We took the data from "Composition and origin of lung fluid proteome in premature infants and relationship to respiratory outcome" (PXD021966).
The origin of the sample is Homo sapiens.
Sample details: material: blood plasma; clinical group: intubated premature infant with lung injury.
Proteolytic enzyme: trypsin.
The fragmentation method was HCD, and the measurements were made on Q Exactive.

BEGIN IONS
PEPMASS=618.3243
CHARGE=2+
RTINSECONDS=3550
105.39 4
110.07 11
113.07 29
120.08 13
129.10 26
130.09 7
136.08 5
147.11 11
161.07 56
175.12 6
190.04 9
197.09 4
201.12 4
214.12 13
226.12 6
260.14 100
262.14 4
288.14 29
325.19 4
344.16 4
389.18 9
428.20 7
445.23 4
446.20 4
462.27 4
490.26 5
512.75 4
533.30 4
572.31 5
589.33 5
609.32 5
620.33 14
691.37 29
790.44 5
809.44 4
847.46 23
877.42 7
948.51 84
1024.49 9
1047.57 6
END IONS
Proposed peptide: (+57.02)-MVTGVASALSSR [leaning]; M(+57.02)VTGVASALSSR [doubtful]
Protein: Hemoglobin subunit gamma-2 (HBG2, P69892)
Location: 134-145
Organism: Homo sapiens
Measured neutral mass: 1234.634 Da
Annotation, taking the likeliest candidate:
mz,ion
161.07,a1
175.12,y1
201.12,int. VT
260.14,a2
288.14,b2
389.18,b3
428.20,b4-H2O
446.20,b4
462.27,y4
533.30,y5
609.32,parent-H2O^2
620.33,y6
691.37,y7
790.44,y8
847.46,y9
948.51,y10
1047.57,y11